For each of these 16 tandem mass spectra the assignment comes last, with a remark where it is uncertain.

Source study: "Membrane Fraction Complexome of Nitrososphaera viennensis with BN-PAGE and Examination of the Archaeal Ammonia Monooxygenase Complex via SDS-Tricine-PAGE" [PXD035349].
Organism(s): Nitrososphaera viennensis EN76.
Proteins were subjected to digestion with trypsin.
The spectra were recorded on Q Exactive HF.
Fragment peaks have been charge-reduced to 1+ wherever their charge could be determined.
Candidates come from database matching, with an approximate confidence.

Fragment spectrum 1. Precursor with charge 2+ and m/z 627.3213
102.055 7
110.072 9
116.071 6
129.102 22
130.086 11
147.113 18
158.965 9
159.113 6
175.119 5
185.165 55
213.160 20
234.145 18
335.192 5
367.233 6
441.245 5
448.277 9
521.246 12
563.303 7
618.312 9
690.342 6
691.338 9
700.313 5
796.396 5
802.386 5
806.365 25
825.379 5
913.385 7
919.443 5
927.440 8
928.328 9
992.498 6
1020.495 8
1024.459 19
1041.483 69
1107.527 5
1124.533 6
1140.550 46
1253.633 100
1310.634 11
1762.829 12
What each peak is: 1253.633 -> p; 1041.483 -> y9; 185.165 -> a2; 1140.550 -> y10; 806.365 -> b7; 129.102 -> y1-H2O; 213.160 -> b2; 1024.459 -> y9-NH3; 147.113 -> y1; 234.145 -> y2; 521.246 -> y9++; 130.086 -> y1-NH3; 618.312 -> p-H2O++; 691.338 -> b6; 448.277 -> y4; 1020.495 -> b9; 927.440 -> y8; 563.303 -> y5; 992.498 -> a9; 700.313 -> y6; 919.443 -> b8; 1107.527 -> b10; 441.245 -> b4; 335.192 -> y3
Candidates, best first:
- IVNNLDDLTSK plus a sodium ion in place of a proton (+21.982 Da), site not determined (high)

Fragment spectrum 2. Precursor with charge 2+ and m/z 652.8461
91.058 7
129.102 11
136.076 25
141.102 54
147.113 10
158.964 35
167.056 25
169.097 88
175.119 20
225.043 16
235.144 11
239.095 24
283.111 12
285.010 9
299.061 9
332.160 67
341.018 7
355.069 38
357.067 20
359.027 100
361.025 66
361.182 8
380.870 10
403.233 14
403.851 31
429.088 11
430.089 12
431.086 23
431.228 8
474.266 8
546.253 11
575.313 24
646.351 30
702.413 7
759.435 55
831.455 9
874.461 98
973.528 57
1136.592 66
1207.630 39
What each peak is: 874.461 -> y8; 169.097 -> b2; 332.160 -> b3; 1136.592 -> y10; 973.528 -> y9; 759.435 -> y7; 141.102 -> a2; 1207.630 -> y11; 646.351 -> y6; 136.076 -> Y immonium; 575.313 -> y5; 175.119 -> y1; 403.233 -> a4; 546.253 -> b5; 431.228 -> b4; 474.266 -> y4; 361.182 -> y3
Candidates, best first:
- PAYVDLATLGER (very high)
Precursor error: +0.3 ppm | Matched intensity: 57% | Source protein: Putative CorA ion transporter (corA, A0A060HH16)

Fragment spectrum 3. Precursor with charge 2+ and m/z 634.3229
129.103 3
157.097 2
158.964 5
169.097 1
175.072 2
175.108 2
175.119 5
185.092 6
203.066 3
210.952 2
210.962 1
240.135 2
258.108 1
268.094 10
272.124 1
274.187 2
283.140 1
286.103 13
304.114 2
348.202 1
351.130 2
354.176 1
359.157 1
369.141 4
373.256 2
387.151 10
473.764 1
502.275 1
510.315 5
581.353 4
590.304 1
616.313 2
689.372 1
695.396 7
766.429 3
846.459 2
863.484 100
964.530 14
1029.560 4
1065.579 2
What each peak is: 863.484 -> y8; 964.530 -> y9; 286.103 -> b3-H2O; 387.151 -> b4-H2O; 695.396 -> y6; 175.119 -> y1; 510.315 -> y4; 581.353 -> y5; 203.066 -> b2; 766.429 -> y7; 175.072 -> a2; 846.459 -> y8-NH3; 1065.579 -> y10; 274.187 -> y2; 304.114 -> b3; 373.256 -> y3; 169.097 -> int PA; 348.202 -> y6++; 590.304 -> int PANAHV; 283.140 -> int PAN; 473.764 -> y9-H2O++; 354.176 -> int PANA
Candidates, best first:
- DSTTPANAHVVR (very high)
Precursor error: -0.3 ppm | Matched intensity: 79% | Source protein: Uncharacterized protein (NVIE_016740, A0A060HS03)

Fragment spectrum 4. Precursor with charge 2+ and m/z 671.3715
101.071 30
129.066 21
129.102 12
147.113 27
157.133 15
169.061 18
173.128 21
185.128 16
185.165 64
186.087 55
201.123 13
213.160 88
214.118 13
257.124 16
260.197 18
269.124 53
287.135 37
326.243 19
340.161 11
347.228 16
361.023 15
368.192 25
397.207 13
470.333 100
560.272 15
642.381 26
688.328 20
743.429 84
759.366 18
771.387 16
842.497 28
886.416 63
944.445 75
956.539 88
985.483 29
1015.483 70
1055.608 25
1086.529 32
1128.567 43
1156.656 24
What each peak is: 213.160 -> b2; 944.445 -> y10; 1015.483 -> y11; 185.165 -> a2; 1128.567 -> y12; 147.113 -> y1; 688.328 -> y6; 326.243 -> b3; 759.366 -> y7; 257.124 -> int AGGA; 560.272 -> y4; 397.207 -> y3; 129.102 -> y1-H2O
Candidates, best first:
- IVIAGGAAGAYSYK isolated at M+1 (high)
Matched intensity: 35% | Source protein: DUF432 domain-containing protein (NVIE_000120, A0A060HBN5)
Another precursor seems to contribute: GQTVNVTGDPILK [z=2] - 186.087 -> b2; 260.197 -> y2; 287.135 -> b3; 470.333 -> y4; 642.381 -> y6; 743.429 -> y7; 842.497 -> y8; 956.539 -> y9; 1055.608 -> y10; 1156.656 -> y11

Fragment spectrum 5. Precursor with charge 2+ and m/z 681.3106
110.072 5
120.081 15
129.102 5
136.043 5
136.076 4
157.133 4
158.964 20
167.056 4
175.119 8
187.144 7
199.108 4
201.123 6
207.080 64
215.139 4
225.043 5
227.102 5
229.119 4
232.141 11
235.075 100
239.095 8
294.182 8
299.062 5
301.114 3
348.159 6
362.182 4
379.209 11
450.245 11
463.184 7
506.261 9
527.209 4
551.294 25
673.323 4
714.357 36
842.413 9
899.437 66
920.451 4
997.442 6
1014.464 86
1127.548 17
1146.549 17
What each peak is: 235.075 -> b2; 1014.464 -> y9; 899.437 -> y8; 207.080 -> a2; 714.357 -> y6; 551.294 -> y5; 1127.548 -> y10; 120.081 -> F immonium; 232.141 -> y2; 450.245 -> y4; 379.209 -> y3; 842.413 -> y7; 175.119 -> y1; 463.184 -> b4; 348.159 -> b3; 201.123 -> int LD-CO; 997.442 -> y9-NH3; 136.043 -> a1; 229.119 -> int LD; 362.182 -> y3-NH3; 136.076 -> Y immonium; 301.114 -> int DGQ
Candidates, best first:
- M(diox)ALDGQYTAFGR (high)
Precursor error: -1.1 ppm | Matched intensity: 81% | Source protein: dolichyl-phosphooligosaccharide-protein glycotransferase (NVIE_025270, A0A060HUN4)

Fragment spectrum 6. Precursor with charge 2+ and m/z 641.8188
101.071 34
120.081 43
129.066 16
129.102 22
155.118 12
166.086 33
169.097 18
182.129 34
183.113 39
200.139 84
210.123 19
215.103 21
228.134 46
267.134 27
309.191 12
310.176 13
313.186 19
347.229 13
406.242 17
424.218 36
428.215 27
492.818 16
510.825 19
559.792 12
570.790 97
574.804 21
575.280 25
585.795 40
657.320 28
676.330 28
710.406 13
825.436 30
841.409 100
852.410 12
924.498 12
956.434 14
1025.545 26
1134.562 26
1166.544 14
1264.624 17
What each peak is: 841.409 -> y7; 200.139 -> a2; 228.134 -> b2; 120.081 -> F immonium; 424.218 -> b4-H2O; 101.071 -> a1; 166.086 -> y1; 657.320 -> y5; 676.330 -> int PSKDFT; 267.134 -> y2; 428.215 -> int DPSK; 575.280 -> int PSKDF; 215.103 -> int VD; 210.123 -> b2-H2O; 313.186 -> int PSK; 956.434 -> y8; 310.176 -> b3-NH3; 852.410 -> b8-NH3; 309.191 -> b3-H2O
Candidates, best first:
- QVVDPSKDFTF (very high)
Precursor error: -0.8 ppm | Matched intensity: 55% | Source protein: Uncharacterized protein (NVIE_016740, A0A060HS03)

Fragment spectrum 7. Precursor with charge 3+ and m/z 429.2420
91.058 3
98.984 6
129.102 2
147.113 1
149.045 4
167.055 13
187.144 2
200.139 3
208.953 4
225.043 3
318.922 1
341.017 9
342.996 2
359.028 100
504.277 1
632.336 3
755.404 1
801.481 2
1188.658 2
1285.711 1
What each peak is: 1188.658 -> y12; 129.102 -> y1-H2O; 801.481 -> y8; 147.113 -> y1; 1285.711 -> p
Candidates, best first:
- PSDGKGTLNIGVK (high)
Precursor error: +0.3 ppm | Matched intensity: 5% | Source protein: Peptide/opine/nickel ABC uptake transporter, substrate-binding protein (NVIE_016160, A0A060HK31)

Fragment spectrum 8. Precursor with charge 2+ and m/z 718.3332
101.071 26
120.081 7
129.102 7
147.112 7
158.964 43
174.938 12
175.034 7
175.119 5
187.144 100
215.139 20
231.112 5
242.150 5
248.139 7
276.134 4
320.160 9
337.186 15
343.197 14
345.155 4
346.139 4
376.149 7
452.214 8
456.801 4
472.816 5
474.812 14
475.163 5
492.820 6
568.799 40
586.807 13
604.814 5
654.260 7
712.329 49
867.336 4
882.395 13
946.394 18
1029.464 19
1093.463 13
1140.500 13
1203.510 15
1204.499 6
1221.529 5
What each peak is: 187.144 -> a2; 712.329 -> y5; 101.071 -> Q immonium; 215.139 -> b2; 1029.464 -> y8-CH4SO; 946.394 -> y7; 1203.510 -> y9-H2O; 337.186 -> y2; 343.197 -> b3; 882.395 -> y7-CH4SO; 1093.463 -> y8; 320.160 -> y2-NH3; 452.214 -> y3; 376.149 -> int PYD; 248.139 -> int QF-CO; 120.081 -> F immonium; 147.112 -> y1; 129.102 -> y1-H2O; 1204.499 -> y9-NH3; 1221.529 -> y9; 242.150 -> int IQ; 276.134 -> int QF
Candidates, best first:
- TIQFSM(ox)PYDW(kyn)K (high)
Precursor error: +2.0 ppm | Matched intensity: 66% | Source protein: Uncharacterized protein (NVIE_028080, A0A060HKP0)

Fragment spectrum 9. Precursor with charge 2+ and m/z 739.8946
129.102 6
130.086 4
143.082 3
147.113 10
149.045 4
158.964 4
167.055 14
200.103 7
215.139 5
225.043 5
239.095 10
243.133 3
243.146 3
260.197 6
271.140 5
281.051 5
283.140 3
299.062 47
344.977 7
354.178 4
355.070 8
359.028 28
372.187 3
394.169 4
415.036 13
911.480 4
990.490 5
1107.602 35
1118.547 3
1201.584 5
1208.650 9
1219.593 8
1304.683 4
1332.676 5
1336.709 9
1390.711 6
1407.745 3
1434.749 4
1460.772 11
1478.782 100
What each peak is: 1478.782 -> p; 1107.602 -> y10; 147.113 -> y1; 1208.650 -> y11; 1336.709 -> y13; 1219.593 -> b13; 200.103 -> b3; 129.102 -> y1-H2O; 1390.711 -> y14-NH3; 260.197 -> y2; 990.490 -> b11; 1201.584 -> b13-H2O; 1332.676 -> b14; 271.140 -> b4; 130.086 -> y1-NH3; 911.480 -> y8; 1304.683 -> a14; 354.178 -> b5-H2O; 243.146 -> a4; 143.082 -> b2; 372.187 -> b5; 1407.745 -> y14; 1118.547 -> b12
Candidates, best first:
- AAGATPVTGLEQTLK, carrying a sodium ion in place of a proton (+21.982 Da) at an undetermined site (high)
Source protein: Uncharacterized protein (NVIE_1457, A0A060HQ44)

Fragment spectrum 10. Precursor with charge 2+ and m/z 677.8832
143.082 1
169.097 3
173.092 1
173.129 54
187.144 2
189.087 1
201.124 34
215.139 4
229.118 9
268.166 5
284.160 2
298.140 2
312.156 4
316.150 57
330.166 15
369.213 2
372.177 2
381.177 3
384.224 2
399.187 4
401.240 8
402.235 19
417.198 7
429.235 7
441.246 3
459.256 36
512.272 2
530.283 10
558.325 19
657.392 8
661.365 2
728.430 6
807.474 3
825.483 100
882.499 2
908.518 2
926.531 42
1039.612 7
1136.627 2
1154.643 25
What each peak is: 825.483 -> y9; 316.150 -> b3; 173.129 -> a2; 926.531 -> y10; 459.256 -> y5; 201.124 -> b2; 1154.643 -> y12; 558.325 -> y6; 402.235 -> y4; 330.166 -> int DIT; 530.283 -> b5; 229.118 -> int ID; 657.392 -> y7; 401.240 -> a4; 1039.612 -> y11; 429.235 -> b4; 728.430 -> y8; 268.166 -> int PAV; 312.156 -> int DIT-H2O; 215.139 -> int IT; 807.474 -> y9-H2O; 169.097 -> int PA; 441.246 -> y5-H2O; 512.272 -> b5-H2O; 908.518 -> y10-H2O; 1136.627 -> y12-H2O; 298.140 -> b3-H2O; 369.213 -> int TPAV; 187.144 -> int IT-CO; 384.224 -> y4-H2O
Candidates, best first:
- SIDITPAVVGPGTK (very high)
Precursor error: +1.1 ppm | Matched intensity: 95% | Source protein: Uncharacterized protein (NVIE_016740, A0A060HS03)

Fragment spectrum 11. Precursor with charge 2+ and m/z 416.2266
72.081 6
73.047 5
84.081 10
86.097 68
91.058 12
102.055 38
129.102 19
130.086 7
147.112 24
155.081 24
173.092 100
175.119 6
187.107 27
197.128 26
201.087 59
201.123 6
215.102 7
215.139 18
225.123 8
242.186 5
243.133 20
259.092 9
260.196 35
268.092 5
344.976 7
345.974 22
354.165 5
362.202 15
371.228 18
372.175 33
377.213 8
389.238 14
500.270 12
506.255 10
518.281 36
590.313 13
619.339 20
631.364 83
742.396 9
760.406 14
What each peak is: 173.092 -> a2; 631.364 -> y5; 86.097 -> L/I immonium; 201.087 -> b2; 102.055 -> E immonium; 518.281 -> y4; 260.196 -> y2; 372.175 -> int EIE; 147.112 -> y1; 243.133 -> int EI; 129.102 -> y1-H2O; 371.228 -> y3-H2O; 215.139 -> int EI-CO; 389.238 -> y3; 760.406 -> y6; 500.270 -> y4-H2O; 84.081 -> K-NH3 immonium; 259.092 -> int EE; 742.396 -> y6-H2O; 225.123 -> int EI-H2O; 130.086 -> y1-NH3; 354.165 -> int EIE-H2O; 242.186 -> y2-H2O
Candidates, best first:
- AEIEELK (very high)
Precursor error: +0.1 ppm | Matched intensity: 75% | Source protein: Putative membrane protein (NVIE_013870, A0A060HPZ7)

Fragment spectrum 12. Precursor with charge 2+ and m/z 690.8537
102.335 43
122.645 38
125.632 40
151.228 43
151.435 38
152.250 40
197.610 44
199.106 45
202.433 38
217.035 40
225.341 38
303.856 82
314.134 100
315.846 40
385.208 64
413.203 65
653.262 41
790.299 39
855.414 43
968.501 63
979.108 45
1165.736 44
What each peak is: 314.134 -> b3; 413.203 -> b4; 385.208 -> a4; 968.501 -> y10; 199.106 -> b2; 855.414 -> y9
Candidates, best first:
- PTDVLSSAFGGTTK (high)
Precursor error: -0.3 ppm | Matched intensity: 35% | Source protein: Uncharacterized protein (NVIE_016740, A0A060HS03)

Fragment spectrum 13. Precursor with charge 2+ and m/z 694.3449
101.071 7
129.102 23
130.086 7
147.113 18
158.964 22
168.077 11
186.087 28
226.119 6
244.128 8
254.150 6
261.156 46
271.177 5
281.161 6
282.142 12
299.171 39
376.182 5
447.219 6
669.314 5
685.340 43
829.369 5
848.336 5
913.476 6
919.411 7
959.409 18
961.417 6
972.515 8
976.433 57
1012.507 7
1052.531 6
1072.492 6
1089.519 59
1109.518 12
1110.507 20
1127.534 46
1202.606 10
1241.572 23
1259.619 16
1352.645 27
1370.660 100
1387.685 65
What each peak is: no assignments
Candidates, best first: unidentified

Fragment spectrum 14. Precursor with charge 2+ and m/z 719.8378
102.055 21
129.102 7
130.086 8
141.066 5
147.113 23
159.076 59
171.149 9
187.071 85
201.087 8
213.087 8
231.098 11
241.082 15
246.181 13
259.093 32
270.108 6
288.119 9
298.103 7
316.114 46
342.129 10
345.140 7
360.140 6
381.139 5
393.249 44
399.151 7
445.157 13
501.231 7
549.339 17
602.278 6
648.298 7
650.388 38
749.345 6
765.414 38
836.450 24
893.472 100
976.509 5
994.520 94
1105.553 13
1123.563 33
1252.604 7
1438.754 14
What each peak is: 893.472 -> y9; 994.520 -> y10; 187.071 -> b2; 159.076 -> a2; 316.114 -> b3; 393.249 -> y3; 765.414 -> y7; 650.388 -> y6; 1123.563 -> y11; 259.093 -> int EE; 836.450 -> y8; 147.113 -> y1; 102.055 -> E immonium; 549.339 -> y5; 241.082 -> int EE-H2O; 445.157 -> b4; 246.181 -> y2; 1105.553 -> y11-H2O; 231.098 -> int ET; 342.129 -> int EET-H2O; 288.119 -> a3; 213.087 -> int ET-H2O; 130.086 -> y1-NH3; 201.087 -> int AE; 1252.604 -> y12; 129.102 -> y1-H2O; 345.140 -> int TGAD; 298.103 -> b3-H2O; 360.140 -> int EET; 976.509 -> y10-H2O
Candidates, best first:
- DAEETGADTGVFVK (very high)
Precursor error: -0.9 ppm | Matched intensity: 92% | Source protein: Uncharacterized protein (NVIE_016740, A0A060HS03)

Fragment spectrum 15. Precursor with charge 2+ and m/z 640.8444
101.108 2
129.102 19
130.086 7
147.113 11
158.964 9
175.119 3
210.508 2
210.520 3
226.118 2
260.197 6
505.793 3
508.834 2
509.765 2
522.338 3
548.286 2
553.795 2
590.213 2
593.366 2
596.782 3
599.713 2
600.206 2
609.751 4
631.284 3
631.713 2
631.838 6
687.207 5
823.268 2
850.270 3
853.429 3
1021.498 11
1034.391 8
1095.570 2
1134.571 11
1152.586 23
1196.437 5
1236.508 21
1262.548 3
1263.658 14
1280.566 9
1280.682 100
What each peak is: 1280.682 -> p; 1152.586 -> y10; 129.102 -> y1-H2O; 147.113 -> y1; 1134.571 -> b10; 1021.498 -> b9; 130.086 -> y1-NH3; 260.197 -> y2; 631.838 -> p-H2O++; 853.429 -> y7; 548.286 -> y9++; 101.108 -> a1; 1095.570 -> y9
Candidates, best first:
- KGNKAEIEELK and a sodium ion in place of a proton (+21.982 Da), position not fixed by the fragments (high)
Source protein: Putative membrane protein (NVIE_013870, A0A060HPZ7)

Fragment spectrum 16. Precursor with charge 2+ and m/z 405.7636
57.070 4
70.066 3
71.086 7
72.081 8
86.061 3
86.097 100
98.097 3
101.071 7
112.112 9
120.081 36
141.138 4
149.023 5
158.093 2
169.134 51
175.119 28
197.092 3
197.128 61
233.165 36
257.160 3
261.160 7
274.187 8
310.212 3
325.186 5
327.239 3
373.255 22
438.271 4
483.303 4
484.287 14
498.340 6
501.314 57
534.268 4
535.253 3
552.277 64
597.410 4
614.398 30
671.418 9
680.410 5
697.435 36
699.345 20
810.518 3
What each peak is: 86.097 -> L/I immonium; 197.128 -> b2; 501.314 -> y4; 169.134 -> a2; 614.398 -> y5; 175.119 -> y1; 373.255 -> y3; 484.287 -> y4-NH3; 112.112 -> a1; 671.418 -> y6; 72.081 -> V immonium; 274.187 -> y2; 101.071 -> Q immonium; 438.271 -> b4; 483.303 -> y4-H2O; 810.518 -> p; 310.212 -> b3; 257.160 -> y2-NH3; 158.093 -> y1-NH3
Candidates, best first:
- (+26)-LGLQVVR (low)